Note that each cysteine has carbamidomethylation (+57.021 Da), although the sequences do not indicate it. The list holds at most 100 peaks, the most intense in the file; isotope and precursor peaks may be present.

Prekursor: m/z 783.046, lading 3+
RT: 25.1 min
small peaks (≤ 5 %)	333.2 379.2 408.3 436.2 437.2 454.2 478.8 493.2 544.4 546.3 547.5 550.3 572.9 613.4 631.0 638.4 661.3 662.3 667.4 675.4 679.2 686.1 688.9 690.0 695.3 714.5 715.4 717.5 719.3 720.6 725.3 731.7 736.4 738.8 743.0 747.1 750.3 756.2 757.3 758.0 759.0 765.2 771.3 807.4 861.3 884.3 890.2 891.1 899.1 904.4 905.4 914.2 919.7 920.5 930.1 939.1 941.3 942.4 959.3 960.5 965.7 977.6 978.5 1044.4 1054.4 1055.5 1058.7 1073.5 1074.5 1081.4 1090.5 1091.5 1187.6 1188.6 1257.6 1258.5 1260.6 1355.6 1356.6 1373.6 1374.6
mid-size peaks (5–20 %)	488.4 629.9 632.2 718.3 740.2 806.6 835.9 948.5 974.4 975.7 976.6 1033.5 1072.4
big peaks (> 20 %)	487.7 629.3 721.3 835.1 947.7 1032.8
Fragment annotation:
y22^3	721.3
y17^2	835.1
y21^2	1032.8
y19^2	947.7
y12^2	629.3
y9^2	487.7
y16^2	806.6
y20^2	975.7
y9	974.4
b8-18	718.3
y19^3	632.2
y23^3	740.2
b12	1090.5
y14^2	714.5
b5-18	436.2
b7-18	661.3
b15	1373.6
y21^3	688.9
b15-18	1355.6
b15 M+1	1374.6
b12 M+1	1091.5
b8-18 M+1	719.3
b15-18 M+1	1356.6
b7-18 M+1	662.3
b5-18 M+1	437.2
Proposed peptides:
* EGPP[+15.9949]GPQGPSGLP[+15.9949]GIP[+15.9949]GEEGKEGR (confidence 75%)
Neutral mass: 2346.116 Da

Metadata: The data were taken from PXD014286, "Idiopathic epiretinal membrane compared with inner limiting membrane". Sample origin: Homo sapiens. Experimental condition: material: epiretinal membrane; clinical group: idiopathic epiretinal membrane. enzyme=trypsin. Instrument used: Orbitrap Fusion. Fragmentation used: CID. Fragments were measured at unit resolution, so match them within 0.5 m/z.